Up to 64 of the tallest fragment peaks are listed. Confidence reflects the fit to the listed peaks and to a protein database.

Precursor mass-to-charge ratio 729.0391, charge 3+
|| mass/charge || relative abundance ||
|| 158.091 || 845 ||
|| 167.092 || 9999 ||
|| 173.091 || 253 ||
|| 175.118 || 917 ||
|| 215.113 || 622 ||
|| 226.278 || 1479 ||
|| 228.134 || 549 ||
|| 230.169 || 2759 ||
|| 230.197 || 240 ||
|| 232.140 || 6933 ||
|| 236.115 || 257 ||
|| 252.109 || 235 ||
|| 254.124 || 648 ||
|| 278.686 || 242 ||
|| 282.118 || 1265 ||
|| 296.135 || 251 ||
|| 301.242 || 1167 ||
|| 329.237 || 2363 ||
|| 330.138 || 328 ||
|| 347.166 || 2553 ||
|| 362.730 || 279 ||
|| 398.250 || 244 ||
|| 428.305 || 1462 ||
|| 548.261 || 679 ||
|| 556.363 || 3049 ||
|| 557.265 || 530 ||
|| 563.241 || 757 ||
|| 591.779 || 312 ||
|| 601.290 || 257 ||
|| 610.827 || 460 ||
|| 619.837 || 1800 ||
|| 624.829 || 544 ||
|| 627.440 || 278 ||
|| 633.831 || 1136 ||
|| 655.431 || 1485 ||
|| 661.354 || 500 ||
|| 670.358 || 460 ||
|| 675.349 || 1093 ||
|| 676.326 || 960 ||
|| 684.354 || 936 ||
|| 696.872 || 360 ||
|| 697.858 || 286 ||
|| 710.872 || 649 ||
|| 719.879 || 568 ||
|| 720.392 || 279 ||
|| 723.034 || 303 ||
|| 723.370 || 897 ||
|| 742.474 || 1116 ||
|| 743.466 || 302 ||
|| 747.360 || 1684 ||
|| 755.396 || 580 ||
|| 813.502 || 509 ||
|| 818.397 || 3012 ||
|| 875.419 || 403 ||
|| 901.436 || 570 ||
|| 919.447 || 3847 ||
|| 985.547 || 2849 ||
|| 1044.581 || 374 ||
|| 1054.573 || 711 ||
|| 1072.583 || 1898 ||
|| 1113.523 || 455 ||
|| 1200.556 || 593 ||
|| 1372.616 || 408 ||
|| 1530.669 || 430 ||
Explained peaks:
232.140 y2
919.447 y9
556.363 b3
818.397 y8
985.547 b8
230.169 whole tag
347.166 y3
329.237 b1
1072.583 b9
747.360 y7
655.431 b4
428.305 b2
282.118 SH[Carbamidomethyl] internal
301.242 a1
633.831 b10^2
675.349 b11-18^2
676.326 y6
684.354 b11^2
175.118 y1
723.370 p-17^3
158.091 y1-17
563.241 y5
1054.573 b9-18
548.261 y10-18^2
710.872 b12-18^2
254.124 SH[Carbamidomethyl]-28 internal
215.113 y2-17
1200.556 y11
755.396 b13^2
901.436 y9-18
719.879 b12^2
228.134 VQ internal
624.829 b10-18^2
557.265 y10^2
813.502 b6
1113.523 y10
1530.669 y15
1372.616 y13
1044.581 a9
330.138 y3-17
591.779 y11-18^2
723.034 p-18^3
627.440 a4
173.091 TA internal
296.135 H[Carbamidomethyl]T internal
Sequence: [TMT6plex]-VVQVSAGDSH[Carbamidomethyl]TAALTDDGR (prob. 0.90)
Calculated monoisotopic mass: 2184.0974 Da
Explained intensity: 74%
Bond coverage: 15 of 18
Protein match: Regulator of chromosome condensation (RCC1, P18754)
Location: 121-139
Stretches of unproven order: S5-A6, G7-D8, T15-D16

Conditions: Species of origin: Homo sapiens. Sample conditions: strain: SaOS-2; material: osteosarcoma cells; tmt mix: MST4 overexpression and empty vector control, three replicates each. Proteins were subjected to digestion with trypsin. Instrument: Orbitrap Fusion; fragmentation: HCD.